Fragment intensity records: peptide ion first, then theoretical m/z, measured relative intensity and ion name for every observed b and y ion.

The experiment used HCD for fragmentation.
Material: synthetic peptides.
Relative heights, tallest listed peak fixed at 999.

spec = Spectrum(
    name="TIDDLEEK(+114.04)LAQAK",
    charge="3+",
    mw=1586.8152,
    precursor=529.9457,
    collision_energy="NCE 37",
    data=[(147.1128,220,"y1"),(215.1390,340,"b2"),(218.1499,360,"y2"),(330.1660,50,"b3"),(346.2085,180,"y3"),(417.2456,599,"y4"),(445.1929,100,"b4"),(530.3297,999,"y5"),(558.2770,20,"b5"),(572.3220,30,"y9^2"),(687.3490,30,"y11^2"),(772.4676,290,"y6"),(901.5101,330,"y7"),(1030.5527,260,"y8"),(1143.6368,40,"y9")]
)

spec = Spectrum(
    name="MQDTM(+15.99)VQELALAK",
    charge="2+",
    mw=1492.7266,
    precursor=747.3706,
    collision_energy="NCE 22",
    data=[(147.1128,70,"y1"),(218.1499,220,"y2"),(260.1064,619,"b2"),(331.2340,170,"y3"),(375.1333,190,"b3"),(402.2711,90,"y4"),(515.3552,60,"y5"),(644.3978,70,"y6"),(681.8503,380,"y12^2"),(722.2848,170,"b6"),(772.4564,230,"y7"),(871.5247,200,"y8"),(1018.5601,160,"y9"),(1092.4700,70,"b9"),(1119.6078,250,"y10"),(1163.5071,80,"b10"),(1234.6348,999,"y11")]
)

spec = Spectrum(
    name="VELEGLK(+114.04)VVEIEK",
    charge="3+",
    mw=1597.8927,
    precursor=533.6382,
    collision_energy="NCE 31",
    data=[(147.1128,230,"y1"),(229.1183,999,"b2"),(276.1554,210,"y2"),(342.2024,210,"b3"),(389.2395,210,"y3"),(471.2449,80,"b4"),(479.7820,350,"y7^2"),(518.2820,420,"y4"),(528.2664,90,"b5"),(536.3240,110,"y8^2"),(564.8348,340,"y9^2"),(617.3505,779,"y5"),(629.3561,300,"y10^2"),(641.3505,180,"b6"),(685.8981,569,"y11^2"),(716.4189,819,"y6"),(750.4194,200,"y12^2"),(883.4883,70,"b7"),(958.5568,280,"y7"),(982.5568,70,"b8"),(1071.6409,40,"y8"),(1128.6624,250,"y9"),(1257.7048,50,"y10")]
)

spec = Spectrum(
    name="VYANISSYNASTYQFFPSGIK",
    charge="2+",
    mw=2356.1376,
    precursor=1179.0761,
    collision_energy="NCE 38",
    data=[(147.1128,90,"y1"),(260.1969,40,"y2"),(263.1390,500,"b2"),(317.2183,130,"y3"),(334.1761,180,"b3"),(404.2504,130,"y4"),(448.2191,120,"b4"),(501.3031,999,"y5"),(561.3031,50,"b5"),(648.3715,260,"y6"),(795.4399,100,"y7"),(923.4985,30,"y8"),(1086.5619,30,"y9"),(1187.6095,20,"y10"),(1274.6416,30,"y11")]
)

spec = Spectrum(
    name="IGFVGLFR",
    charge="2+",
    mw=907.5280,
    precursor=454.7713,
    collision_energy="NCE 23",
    data=[(171.1128,230,"b2"),(175.1190,20,"y1"),(318.1812,360,"b3"),(322.1874,60,"y2"),(369.7185,230,"y6^2"),(398.2292,10,"y7^2"),(417.2496,120,"b4"),(435.2714,70,"y3"),(474.2711,30,"b5"),(492.2929,999,"y4"),(587.3552,10,"b6"),(591.3613,509,"y5"),(738.4297,360,"y6"),(795.4512,829,"y7")]
)

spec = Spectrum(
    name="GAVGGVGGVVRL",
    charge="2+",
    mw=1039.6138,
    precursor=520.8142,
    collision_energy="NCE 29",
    data=[(129.0659,40,"b2"),(228.1343,130,"b3"),(285.1557,80,"b4"),(288.2030,50,"y2"),(342.1772,160,"b5"),(350.2292,10,"y7^2"),(387.2714,60,"y3"),(407.2507,20,"y9^2"),(441.2456,70,"b6"),(456.7849,100,"y10^2"),(486.3398,30,"y4"),(498.2671,10,"b7"),(543.3613,170,"y5"),(600.3828,969,"y6"),(699.4512,170,"y7"),(756.4727,330,"y8"),(813.4941,999,"y9"),(912.5625,60,"y10")]
)

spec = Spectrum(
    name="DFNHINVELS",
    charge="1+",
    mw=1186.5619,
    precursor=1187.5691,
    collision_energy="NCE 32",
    data=[(514.2045,999,"b4"),(627.2885,629,"b5"),(741.3315,579,"b6"),(840.3999,330,"b7"),(969.4424,360,"b8"),(1082.5265,110,"b9")]
)

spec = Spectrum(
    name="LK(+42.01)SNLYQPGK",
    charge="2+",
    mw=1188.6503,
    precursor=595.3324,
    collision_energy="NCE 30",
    data=[(147.1128,140,"y1"),(204.1343,90,"y2"),(284.1969,410,"b2"),(301.1870,999,"y3"),(371.2289,90,"b3"),(381.2133,10,"b6^2"),(429.2456,80,"y4"),(485.2718,70,"b4"),(538.7904,170,"y9^2"),(592.3090,170,"y5"),(598.3559,60,"b5"),(705.3930,100,"y6"),(819.4359,130,"y7"),(889.4778,100,"b7"),(906.4680,829,"y8"),(1076.5735,100,"y9")]
)

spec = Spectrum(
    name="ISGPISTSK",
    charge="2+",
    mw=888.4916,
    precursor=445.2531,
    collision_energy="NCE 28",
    data=[(147.1128,160,"y1"),(201.1234,210,"b2"),(234.1448,20,"y2"),(258.1448,40,"b3"),(316.6843,140,"y6^2"),(335.1925,40,"y3"),(345.1951,70,"y7^2"),(355.1976,20,"b4"),(422.2245,170,"y4"),(535.3086,60,"y5"),(632.3614,130,"y6"),(689.3828,639,"y7"),(776.4149,999,"y8")]
)